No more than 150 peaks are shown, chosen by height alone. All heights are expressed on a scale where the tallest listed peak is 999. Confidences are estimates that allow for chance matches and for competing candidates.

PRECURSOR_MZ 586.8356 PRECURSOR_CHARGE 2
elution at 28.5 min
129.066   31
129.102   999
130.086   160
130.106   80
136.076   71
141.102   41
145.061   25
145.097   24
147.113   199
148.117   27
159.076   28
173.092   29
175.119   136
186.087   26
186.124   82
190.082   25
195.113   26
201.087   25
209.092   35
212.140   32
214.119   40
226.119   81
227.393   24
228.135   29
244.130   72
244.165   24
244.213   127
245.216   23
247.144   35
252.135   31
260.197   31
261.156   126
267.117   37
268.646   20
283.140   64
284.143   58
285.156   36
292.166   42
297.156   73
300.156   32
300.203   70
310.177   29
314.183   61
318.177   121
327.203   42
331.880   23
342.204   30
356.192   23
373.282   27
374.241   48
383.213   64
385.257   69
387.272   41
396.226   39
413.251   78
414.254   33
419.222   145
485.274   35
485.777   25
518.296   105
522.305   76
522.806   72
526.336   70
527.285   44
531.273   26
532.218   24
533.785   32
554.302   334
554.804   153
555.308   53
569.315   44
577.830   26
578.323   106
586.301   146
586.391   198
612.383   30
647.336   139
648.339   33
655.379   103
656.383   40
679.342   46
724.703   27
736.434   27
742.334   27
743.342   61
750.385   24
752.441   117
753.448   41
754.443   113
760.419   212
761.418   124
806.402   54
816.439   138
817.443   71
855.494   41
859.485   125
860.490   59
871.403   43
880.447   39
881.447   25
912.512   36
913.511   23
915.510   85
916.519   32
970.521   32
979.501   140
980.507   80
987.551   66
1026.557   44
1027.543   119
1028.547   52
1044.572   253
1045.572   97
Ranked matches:
#1 KGQVLEVTGNK | 99%
Mods: none | Chemical formula: C50H89N15O17 | Calculated mass: 1171.6561 Da | Error: +0.5 ppm | Matched intensity: 55% | Precursor neutral mass: 1171.657 Da
Fragment ions: [(129.102, "y1-H2O"), (130.086, "y1-NH3"), (130.106, "y1-H2O isotope"), (147.113, "y1"), (148.117, "y1 isotope"), (159.076, "int TG"), (186.087, "int GQ"), (186.124, "b2"), (228.135, "int QV"), (244.130, "y2-NH3"), (261.156, "y2"), (285.156, "int GQV"), (297.156, "b3-NH3"), (314.183, "b3"), (318.177, "y3"), (342.204, "int VLE"), (385.257, "a4"), (396.226, "b4-NH3"), (413.251, "b4"), (414.254, "b4 isotope"), (419.222, "y4"), (485.274, "y9-H2O^2"), (485.777, "y9-H2O^2 isotope"), (518.296, "y5"), (526.336, "b5"), (577.830, "prec-H2O^2"), (578.323, "prec-NH3^2"), (647.336, "y6"), (648.339, "y6 isotope"), (655.379, "b6"), (656.383, "b6 isotope"), (736.434, "b7-H2O"), (754.443, "b7"), (760.419, "y7"), (761.418, "y7 isotope"), (855.494, "b8"), (859.485, "y8"), (860.490, "y8 isotope"), (912.512, "b9"), (913.511, "b9 isotope"), (970.521, "y9-NH3"), (987.551, "y9"), (1026.557, "b10"), (1027.543, "y10-NH3"), (1028.547, "y10-NH3 isotope"), (1044.572, "y10"), (1045.572, "y10 isotope")]

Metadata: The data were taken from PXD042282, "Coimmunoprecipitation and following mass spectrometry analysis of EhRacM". The sample comes from Entamoeba histolytica HM-1:IMSS. Conditions of this sample: strain: HM-1:IMSS; material: trophozoites; genotype: empty vector (pEhEx-HA mock); treatment: DSP crosslinking; medium: BIS medium; extract: anti-HA co-immunoprecipitation eluate. Protease used: trypsin. What were the spectra measured on? Orbitrap Fusion Lumos.